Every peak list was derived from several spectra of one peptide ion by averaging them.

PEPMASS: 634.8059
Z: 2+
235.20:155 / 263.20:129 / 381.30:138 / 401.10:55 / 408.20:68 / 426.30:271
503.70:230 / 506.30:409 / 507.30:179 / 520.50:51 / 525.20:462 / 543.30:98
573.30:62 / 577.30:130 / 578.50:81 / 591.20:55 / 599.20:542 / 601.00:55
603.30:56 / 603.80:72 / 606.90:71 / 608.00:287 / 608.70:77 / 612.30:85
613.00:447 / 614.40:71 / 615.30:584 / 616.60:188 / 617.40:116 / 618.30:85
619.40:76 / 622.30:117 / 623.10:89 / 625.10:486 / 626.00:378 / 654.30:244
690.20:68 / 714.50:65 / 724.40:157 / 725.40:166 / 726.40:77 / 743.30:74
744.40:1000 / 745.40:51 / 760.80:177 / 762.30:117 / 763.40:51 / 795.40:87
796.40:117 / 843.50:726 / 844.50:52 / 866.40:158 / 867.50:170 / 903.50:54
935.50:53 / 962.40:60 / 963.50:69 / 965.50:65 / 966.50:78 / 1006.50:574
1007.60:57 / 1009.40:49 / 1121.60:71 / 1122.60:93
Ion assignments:
ion	m/z
a2	235.20
b2	263.20
b3-H2O	408.20
b3	426.30
y8 2+	503.70
b4	525.20
y9 2+	577.30
y5	615.30
b5	654.30
y6	744.40
y6 isotope	745.40
y7	843.50
y7 isotope	844.50
y8	1006.50
y8 isotope	1007.60
b8	1009.40
b9	1122.60
Suggested sequence: DFYVEPEELK - very high, 99%
Calculated monoisotopic mass: 1267.5972 Da
Matched intensity: 43%
Cleavages seen: 7 of 9
Protein match: Pre-mRNA-processing ATP-dependent RNA helicase prp11 (prp11, Q9P7C7)
Location: 380-389
Order not fixed by the main ion series: P6-E8

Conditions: The biological material was derived from Schizosaccharomyces pombe. The method of fragmentation was CID. Fragments were measured at unit resolution, so match them within 0.5 m/z.